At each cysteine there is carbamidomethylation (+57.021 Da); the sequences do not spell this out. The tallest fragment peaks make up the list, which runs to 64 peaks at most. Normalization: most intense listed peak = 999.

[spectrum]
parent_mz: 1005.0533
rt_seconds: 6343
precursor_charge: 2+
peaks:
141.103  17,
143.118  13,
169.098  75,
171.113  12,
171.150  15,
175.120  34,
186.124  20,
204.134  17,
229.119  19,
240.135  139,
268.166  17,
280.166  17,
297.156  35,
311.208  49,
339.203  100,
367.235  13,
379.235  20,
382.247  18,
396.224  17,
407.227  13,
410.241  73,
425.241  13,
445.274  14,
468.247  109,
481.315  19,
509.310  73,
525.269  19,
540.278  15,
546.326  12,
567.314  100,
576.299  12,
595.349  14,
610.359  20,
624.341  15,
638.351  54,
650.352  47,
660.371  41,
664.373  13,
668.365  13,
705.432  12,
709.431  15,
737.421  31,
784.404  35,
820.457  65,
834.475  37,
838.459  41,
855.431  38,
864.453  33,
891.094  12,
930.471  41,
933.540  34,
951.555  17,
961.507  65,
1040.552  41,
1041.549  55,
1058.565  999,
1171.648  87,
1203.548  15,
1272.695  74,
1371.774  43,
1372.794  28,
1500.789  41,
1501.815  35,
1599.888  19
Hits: {"GLPAAVEVTLPPGFNTGLAGK": "near certain"}
Error: -3.6 ppm
Share of listed intensity explained: 79%
Cleavages seen: 15 of 20
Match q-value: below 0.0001
Protein match: Lytic murein transglycosylase (Pden_1653, A1B2K6)
Protein's organism: Paracoccus denitrificans
Measured neutral mass: 2008.092 Da
Peaks accounted for:
141.103 → internal-PA-28
143.118 → a2
169.098 → internal-PA
171.113 → b2
186.124 → y2-18
204.134 → y2
229.119 → internal-VE
240.135 → internal-PAA
268.166 → b3
311.208 → a4
339.203 → b4
382.247 → a5
410.241 → b5
445.274 → y5
468.247 → internal-PAAVE
481.315 → a6
509.310 → b6
546.326 → y6
567.314 → internal-PAAVEV
610.359 → a7
638.351 → b7
660.371 → y7
737.421 → b8
820.457 → b9-18
864.453 → y9
933.540 → b10-18
951.555 → b10
961.507 → y10
1040.552 → y11-18
1041.549 → y11-17
1058.565 → y11
1171.648 → y12
1272.695 → y13
1371.774 → y14
1599.888 → y16

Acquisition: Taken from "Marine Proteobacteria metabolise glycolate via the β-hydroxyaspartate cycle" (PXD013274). Source organism: Paracoccus denitrificans PD1222. Sample details: strain: PD1222; material: cells; time: mid-exponential phase; extract: SDS lysate, tryptic peptides (SP3). The digest was prepared with trypsin. Which instrument? Q Exactive.